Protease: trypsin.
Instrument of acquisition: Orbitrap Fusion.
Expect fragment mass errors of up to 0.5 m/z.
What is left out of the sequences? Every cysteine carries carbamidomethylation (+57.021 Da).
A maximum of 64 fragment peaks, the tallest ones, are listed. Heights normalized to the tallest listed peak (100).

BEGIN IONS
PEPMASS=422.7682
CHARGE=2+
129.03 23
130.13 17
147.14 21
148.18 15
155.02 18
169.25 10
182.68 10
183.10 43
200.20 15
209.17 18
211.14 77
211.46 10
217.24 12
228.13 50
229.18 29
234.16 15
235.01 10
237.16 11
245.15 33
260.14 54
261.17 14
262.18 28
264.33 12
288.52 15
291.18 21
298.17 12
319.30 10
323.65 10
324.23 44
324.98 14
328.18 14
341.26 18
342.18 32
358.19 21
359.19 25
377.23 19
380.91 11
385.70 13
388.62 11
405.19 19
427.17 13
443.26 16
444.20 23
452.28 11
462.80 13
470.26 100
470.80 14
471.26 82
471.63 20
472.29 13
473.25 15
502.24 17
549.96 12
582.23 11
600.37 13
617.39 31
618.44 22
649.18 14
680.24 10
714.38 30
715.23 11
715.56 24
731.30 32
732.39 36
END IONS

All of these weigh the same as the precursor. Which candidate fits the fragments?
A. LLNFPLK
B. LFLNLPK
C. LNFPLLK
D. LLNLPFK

C, which is LNFPLLK.

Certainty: 99%
Ions assigned: y4 at 470.26, b2-NH3 at 211.14, y2 at 260.14, b2 at 228.13, y6 at 731.30, y5 at 617.39, y1-H2O at 129.03, y1 at 147.14, b3-NH3 at 358.19, a2 at 200.20, y5-NH3 at 600.37